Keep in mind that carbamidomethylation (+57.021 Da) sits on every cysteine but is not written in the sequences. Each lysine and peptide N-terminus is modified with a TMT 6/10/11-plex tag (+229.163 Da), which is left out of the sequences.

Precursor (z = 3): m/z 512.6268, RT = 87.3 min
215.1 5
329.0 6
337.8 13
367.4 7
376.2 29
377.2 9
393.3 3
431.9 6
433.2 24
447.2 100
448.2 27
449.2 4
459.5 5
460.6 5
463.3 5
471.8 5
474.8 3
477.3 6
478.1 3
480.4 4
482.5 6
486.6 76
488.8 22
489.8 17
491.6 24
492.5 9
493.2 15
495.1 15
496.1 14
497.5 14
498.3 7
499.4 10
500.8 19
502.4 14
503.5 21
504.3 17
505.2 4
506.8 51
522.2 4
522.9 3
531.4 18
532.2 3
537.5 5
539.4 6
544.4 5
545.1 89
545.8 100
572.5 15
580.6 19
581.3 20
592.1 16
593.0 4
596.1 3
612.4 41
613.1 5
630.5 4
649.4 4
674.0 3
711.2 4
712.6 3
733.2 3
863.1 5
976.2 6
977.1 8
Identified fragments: 376.2 -> y1, 447.2 -> y2, 337.8 -> y4++, 500.8 -> y7++, 367.4 -> b4++, 431.9 -> b5++, 488.8 -> b6++, 545.1 -> b7++, 580.6 -> y8++ or b8++, 506.8 -> precursor-H2O+++, 448.2 -> y2 isotope
Peptide: FCPVENIAK, probability 99%
Modified residues: only the fixed ones; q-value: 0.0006; From protein: Mitochondrial-processing peptidase subunit alpha (Pmpca, Q9DC61); Location: 223-231; Protein's organism: Mus musculus; Observed mass: 1534.859 Da; Stretches of unproven order: F1-C2, P3-V4

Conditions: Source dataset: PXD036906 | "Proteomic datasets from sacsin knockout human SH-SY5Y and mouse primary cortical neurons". Sample origin: Mus musculus. The enzyme used for digestion was trypsin. Fragmentation: CID. The fragment scans are low resolution (about ±0.5 m/z).